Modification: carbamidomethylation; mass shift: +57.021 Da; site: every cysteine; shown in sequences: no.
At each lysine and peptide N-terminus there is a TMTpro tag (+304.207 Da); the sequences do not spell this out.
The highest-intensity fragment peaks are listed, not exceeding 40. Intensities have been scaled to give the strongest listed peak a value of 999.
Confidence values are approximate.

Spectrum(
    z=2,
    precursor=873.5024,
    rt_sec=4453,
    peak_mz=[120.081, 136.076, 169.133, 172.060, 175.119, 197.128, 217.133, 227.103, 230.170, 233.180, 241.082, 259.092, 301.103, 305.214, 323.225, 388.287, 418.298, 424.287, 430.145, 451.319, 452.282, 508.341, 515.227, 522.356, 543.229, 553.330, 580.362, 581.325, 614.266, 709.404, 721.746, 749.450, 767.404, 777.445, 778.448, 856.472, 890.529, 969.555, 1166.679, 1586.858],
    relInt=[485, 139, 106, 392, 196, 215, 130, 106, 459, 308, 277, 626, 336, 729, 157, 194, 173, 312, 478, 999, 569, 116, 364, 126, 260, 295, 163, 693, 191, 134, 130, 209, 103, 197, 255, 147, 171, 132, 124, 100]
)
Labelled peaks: 451.319 [y1+ +K], 580.362 [y2+ +E], 709.404 [y3+ +E], 856.472 [y4+ +F], 969.555 [y5+ +L], 452.282 [b1+ +F], 581.325 [b2+ +E], 777.445 [b4+ +PV], 890.529 [b5+ +L], 424.287 [a1+], 553.330 [a2+], 749.450 [a4+], 120.081 [immonium F], 305.214 [cleaved tag]
Best match: FEPVLFEEK
Conf.: confident, 99%
Modified residues: only the fixed ones | Precursor error: +0.3 ppm | Bonds covered: 7 of 8 | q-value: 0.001 | Protein: ATP-sensitive inward rectifier potassium channel 12 (Kcnj12, P52188) | Residues the ladder does not order: P3-V4

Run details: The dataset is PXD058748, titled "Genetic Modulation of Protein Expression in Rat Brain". Species of origin: Rattus norvegicus. Sample details: material: whole brain. Digestion of the proteins employed trypsin. MS instrument: Orbitrap Fusion | fragmentation: HCD.